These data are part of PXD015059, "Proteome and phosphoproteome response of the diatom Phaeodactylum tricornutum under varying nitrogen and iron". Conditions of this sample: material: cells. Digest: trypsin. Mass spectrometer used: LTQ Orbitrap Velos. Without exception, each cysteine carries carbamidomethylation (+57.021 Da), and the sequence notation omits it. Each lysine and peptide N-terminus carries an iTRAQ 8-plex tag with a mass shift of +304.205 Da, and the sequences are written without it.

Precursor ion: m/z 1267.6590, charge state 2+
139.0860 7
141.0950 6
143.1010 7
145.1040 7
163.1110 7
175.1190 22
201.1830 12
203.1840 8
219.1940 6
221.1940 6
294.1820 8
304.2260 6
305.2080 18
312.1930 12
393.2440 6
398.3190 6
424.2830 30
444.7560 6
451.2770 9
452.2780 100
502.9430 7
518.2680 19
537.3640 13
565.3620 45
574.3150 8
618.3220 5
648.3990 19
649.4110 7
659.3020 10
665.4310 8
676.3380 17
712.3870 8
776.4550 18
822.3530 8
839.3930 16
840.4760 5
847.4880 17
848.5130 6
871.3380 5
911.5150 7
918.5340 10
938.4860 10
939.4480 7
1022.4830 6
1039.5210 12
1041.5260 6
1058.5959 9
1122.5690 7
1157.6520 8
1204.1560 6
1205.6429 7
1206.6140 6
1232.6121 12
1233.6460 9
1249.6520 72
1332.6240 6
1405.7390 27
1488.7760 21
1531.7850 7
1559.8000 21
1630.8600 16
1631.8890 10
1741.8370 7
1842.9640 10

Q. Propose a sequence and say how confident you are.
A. {"FLM(ox)QAAM(ox)GVPLTVYGTGGQTR": "99%"}

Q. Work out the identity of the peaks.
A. 175.12 is y1, 294.18 is internal PLT-H2O, 312.19 is internal PLT, 424.28 is a1, 452.28 is b1, 518.27 is y5, 537.36 is a2, 565.36 is b2, 648.40 is b3-CH4SO, 659.30 is y7-NH3, 676.34 is y7, 712.39 is b3, 776.46 is b4-CH4SO, 839.39 is y8, 918.53 is b6-CH4SO, 938.49 is y9, 1022.48 is y10-NH3, 1039.52 is y10, 1232.61 is y12-NH3, 1249.65 is y12, 1405.74 is y14, 1488.78 is y15-CH4SO, 1630.86 is y17-CH4SO

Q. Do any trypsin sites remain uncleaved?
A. No missed sites.